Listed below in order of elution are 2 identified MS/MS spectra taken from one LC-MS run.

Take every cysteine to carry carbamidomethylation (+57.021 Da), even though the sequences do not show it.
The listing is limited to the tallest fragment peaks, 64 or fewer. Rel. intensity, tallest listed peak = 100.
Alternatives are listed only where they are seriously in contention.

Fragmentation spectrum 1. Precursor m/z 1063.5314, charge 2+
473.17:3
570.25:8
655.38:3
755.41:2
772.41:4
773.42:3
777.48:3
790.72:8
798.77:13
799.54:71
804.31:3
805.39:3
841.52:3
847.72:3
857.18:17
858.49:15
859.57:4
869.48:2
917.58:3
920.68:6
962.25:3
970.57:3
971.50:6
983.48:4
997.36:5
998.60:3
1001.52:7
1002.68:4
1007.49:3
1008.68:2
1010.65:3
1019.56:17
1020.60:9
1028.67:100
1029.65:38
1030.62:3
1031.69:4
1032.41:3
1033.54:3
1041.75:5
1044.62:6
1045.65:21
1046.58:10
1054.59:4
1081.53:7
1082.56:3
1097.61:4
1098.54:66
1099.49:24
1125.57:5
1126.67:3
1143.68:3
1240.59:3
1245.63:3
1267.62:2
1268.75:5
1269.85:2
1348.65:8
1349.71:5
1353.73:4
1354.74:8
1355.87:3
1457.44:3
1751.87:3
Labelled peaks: 858.49 = y8; 971.50 = y9; 1028.67 = y10; 1143.68 = y11; 1354.74 = y13; 799.54 = y15++; 857.18 = y16++; 772.41 = b7; 869.48 = b8; 983.48 = b9; 1098.54 = b10; 1268.75 = b12; 1751.87 = b17; 1010.65 = y10-H2O; 1125.57 = y11-H2O; 790.72 = y15-H2O++; 755.41 = b7-NH3; 1081.53 = b10-NH3; 1348.65 = b13-NH3; 1054.59 = precursor-H2O++; 859.57 = y8 M+1; 1029.65 = y10 M+1; 1082.56 = b10-NH3 M+1; 1099.49 = b10 M+1; 1269.85 = b12 M+1; 1349.71 = b13-NH3 M+1; 1355.87 = y13 M+1
Best candidate: GQLDDSRPNN[Deamidated]GIPVTGESIR (99%)
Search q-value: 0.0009

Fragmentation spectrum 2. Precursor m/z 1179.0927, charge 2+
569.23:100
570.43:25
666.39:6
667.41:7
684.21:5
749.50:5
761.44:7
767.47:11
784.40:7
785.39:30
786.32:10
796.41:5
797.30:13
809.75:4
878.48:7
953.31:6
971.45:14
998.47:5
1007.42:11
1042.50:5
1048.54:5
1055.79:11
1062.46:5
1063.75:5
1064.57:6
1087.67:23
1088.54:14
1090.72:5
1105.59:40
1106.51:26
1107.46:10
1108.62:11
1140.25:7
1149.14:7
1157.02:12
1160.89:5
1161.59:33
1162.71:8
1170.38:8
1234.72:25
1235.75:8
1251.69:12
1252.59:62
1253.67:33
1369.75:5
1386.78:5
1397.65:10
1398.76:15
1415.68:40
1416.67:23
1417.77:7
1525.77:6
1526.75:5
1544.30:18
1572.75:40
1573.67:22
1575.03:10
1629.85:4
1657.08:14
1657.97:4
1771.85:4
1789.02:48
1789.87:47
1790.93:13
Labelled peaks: 569.23 = y5; 785.39 = y7; 971.45 = y9; 1042.50 = y10; 1252.59 = y12; 1415.68 = y13; 1105.59 = b10; 1386.78 = b13; 1572.75 = b15; 1789.02 = b17; 1048.54 = b20++; 666.39 = y6-H2O; 667.41 = y6-NH3; 767.47 = y7-H2O; 1397.65 = y13-H2O; 1525.77 = y14-H2O; 796.41 = b8-H2O; 797.30 = b8-NH3; 1087.67 = b10-H2O; 1369.75 = b13-NH3; 1771.85 = b17-NH3; 1170.38 = precursor-H2O++; 786.32 = y7 M+1; 1106.51 = b10 M+1; 1253.67 = y12 M+1; 1416.67 = y13 M+1; 1573.67 = b15 M+1; 1789.87 = b17 M+1
Best candidate: TENGLGEIKYPLAADTN[Deamidated]HAVSR (95%)
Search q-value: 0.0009

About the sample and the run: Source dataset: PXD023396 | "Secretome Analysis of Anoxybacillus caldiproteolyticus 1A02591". The sample originates from Thermaerobacillus caldiproteolyticus. Protease for the digest: trypsin. Measured on LTQ Orbitrap Elite (CID). Fragments were measured at unit resolution, so match them within 0.5 m/z.